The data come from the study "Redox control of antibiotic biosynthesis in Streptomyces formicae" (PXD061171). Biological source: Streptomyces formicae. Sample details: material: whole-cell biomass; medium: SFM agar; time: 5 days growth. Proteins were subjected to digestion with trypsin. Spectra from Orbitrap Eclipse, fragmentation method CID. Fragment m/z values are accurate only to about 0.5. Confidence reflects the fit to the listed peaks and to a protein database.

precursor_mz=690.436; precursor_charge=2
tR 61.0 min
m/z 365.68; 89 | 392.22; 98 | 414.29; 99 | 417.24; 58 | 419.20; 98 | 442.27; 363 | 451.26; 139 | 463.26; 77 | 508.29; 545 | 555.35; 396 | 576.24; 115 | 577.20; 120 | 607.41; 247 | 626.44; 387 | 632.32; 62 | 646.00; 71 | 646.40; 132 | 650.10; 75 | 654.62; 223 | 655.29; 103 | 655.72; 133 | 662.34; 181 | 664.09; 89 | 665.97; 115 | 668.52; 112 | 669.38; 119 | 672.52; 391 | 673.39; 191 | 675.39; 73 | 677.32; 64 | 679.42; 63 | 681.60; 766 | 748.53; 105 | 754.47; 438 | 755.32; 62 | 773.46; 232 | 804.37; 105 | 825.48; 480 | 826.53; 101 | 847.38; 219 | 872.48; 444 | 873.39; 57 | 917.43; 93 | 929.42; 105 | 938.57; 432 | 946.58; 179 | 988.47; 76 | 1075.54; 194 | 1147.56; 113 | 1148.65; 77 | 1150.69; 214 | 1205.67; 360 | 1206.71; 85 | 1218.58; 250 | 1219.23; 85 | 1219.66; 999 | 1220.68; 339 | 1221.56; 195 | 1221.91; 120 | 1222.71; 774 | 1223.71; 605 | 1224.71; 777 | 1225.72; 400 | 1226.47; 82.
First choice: [TMTpro]-HLAFVGK[TMTpro]
Confidence in the match: secure
Chemical formula: C53[13C]14H108N12[15N]4O14
Monoisotopic mass: 1378.8582 Da
Matched intensity: 36%
Bond coverage: 6 of 6
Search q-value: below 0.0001
Protein: Probable cytosol aminopeptidase (pepA, A0A291Q6F0)
Position in protein: 271-277
Neutral mass: 1378.857 Da
Stretches of unproven order: none
Assigned peaks:
414.29 → a1
442.27 → b1
451.26 → y1
508.29 → y2
555.35 → b2
607.41 → y3
626.44 → b3
681.60 → p-H2O 2+
754.47 → y4
755.32 → y4 isotope
773.46 → b4
825.48 → y5
826.53 → y5 isotope
872.48 → b5
873.39 → b5 isotope
929.42 → b6
938.57 → y6